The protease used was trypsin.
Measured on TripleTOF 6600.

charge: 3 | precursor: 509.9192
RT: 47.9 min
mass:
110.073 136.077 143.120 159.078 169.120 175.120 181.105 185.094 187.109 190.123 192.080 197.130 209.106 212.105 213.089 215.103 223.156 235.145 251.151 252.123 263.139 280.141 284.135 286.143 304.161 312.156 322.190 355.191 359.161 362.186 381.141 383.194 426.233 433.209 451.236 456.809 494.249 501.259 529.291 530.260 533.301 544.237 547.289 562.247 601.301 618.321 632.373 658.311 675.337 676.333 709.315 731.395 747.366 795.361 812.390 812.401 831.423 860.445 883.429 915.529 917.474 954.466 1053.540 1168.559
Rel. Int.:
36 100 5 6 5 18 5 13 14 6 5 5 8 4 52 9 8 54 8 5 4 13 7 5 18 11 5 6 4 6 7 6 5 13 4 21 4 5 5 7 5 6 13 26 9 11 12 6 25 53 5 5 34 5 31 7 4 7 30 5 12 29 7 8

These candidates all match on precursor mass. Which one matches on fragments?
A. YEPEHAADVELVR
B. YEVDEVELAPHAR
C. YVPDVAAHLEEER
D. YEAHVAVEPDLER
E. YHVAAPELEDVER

C

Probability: 0.99
Annotated peaks:
- H immonium, 110.073
- Y immonium, 136.077
- y1, 175.120
- internal PD-CO, 185.094
- internal DV-CO, 187.109
- internal VP, 197.130
- internal AH, 209.106
- internal PD, 213.089
- internal DV, 215.103
- internal HL-CO, 223.156
- a2, 235.145
- internal HL, 251.151
- b2, 263.139
- internal AAH, 280.141
- internal DVA, 286.143
- y2, 304.161
- internal VPD, 312.156
- internal AHL, 322.190
- internal PDVA, 383.194
- y3, 433.209
- y4-H2O, 544.237
- y4, 562.247
- y5-NH3, 658.311
- y5, 675.337
- y6-NH3, 795.361
- y6, 812.390
- y7, 883.429
- y8, 954.466
- y9, 1053.540
- y10, 1168.559